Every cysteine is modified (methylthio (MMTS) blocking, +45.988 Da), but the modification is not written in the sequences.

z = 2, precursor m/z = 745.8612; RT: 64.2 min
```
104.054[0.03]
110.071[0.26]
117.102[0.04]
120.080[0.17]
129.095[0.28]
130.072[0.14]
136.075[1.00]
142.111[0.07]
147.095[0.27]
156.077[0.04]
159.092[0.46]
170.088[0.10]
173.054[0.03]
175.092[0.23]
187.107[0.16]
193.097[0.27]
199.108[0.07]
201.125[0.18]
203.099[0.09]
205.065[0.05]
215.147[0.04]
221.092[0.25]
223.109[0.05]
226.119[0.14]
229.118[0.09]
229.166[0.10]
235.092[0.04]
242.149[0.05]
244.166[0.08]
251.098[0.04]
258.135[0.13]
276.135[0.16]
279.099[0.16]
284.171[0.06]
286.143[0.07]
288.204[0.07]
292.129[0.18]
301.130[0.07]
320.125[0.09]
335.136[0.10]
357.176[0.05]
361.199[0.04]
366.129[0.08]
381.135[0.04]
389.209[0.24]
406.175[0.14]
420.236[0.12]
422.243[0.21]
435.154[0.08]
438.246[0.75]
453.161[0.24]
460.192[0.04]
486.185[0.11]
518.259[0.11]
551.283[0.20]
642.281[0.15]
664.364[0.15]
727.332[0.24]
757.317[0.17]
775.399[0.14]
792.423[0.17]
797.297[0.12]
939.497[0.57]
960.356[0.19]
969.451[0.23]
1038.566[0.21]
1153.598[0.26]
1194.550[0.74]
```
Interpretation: SSYDVFQLEFQK
Est. probability: 99%
Modifications: none
Explained intensity: 32%
Backbone bonds with an ion: 7 of 11
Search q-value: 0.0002
From protein: Fascin (FSCN1, A0AAD8G6E1)
Position in protein: 408-419
Neutral mass: 1489.708 Da
Peak identities:
- y3, 422.243
- y4, 551.283
- y5, 664.364
- y6, 792.423
- y7, 939.497
- y8, 1038.566
- y9, 1153.598
- b4, 453.161
- y6-NH3, 775.399
- b3-H2O, 320.125
- b4-H2O, 435.154
- internal-SYD, 366.129
- internal-FQLE, 518.259
- imm. F, 120.080
- imm. Y, 136.075

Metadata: Origin (species): Acipenser baerii. Comparative proteomic study of eggs and ovarian fluid collected from the same five hormonally stimulated Siberian sturgeon females in the spawning season. The aim was to characterise the protein composition of both materials and identify differentially abundant proteins and their functions. Protein digestion was performed with trypsin. Measurements were performed with Orbitrap Exploris 480 as the instrument.